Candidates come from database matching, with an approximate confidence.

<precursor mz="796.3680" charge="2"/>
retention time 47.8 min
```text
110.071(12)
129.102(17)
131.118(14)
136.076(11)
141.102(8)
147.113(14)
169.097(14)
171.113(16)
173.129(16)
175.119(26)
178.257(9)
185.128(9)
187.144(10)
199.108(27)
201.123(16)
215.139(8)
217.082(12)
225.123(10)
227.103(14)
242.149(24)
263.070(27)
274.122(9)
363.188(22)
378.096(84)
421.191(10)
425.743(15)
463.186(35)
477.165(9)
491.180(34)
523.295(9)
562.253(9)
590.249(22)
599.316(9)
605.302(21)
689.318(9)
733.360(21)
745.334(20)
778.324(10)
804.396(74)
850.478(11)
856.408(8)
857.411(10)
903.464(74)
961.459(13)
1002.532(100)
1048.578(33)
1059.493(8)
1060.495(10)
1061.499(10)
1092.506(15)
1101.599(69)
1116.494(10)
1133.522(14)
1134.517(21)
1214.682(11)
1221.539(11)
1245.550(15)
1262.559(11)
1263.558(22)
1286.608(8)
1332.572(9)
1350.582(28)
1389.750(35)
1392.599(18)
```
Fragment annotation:
ion	m/z
y8	961.459
y9	1092.506
y10	1221.539
y11	1350.582
b2	242.149
b10	1286.608
y2-H2O	217.082
y11-H2O	1332.572
b2-NH3	225.123
Call: LQEEMLQREEAES, fairly confident
Precursor error: +1.2 ppm; Protein: Vimentin (Vim, P20152); Location: 189-201; Species: Mus musculus; Observed mass: 1590.721 Da; Termini: one end was not made by the enzyme

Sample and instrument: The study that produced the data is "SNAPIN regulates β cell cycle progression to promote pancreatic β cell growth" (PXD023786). Sample organism: Mus musculus. Sample conditions: strain: Min6; material: pancreatic beta cell line cells; treatment: anti-Flag pull-down; extract: Flag immunoprecipitation eluate. Enzyme used for proteolysis: trypsin. Spectra were recorded on Orbitrap Fusion Lumos using HCD fragmentation.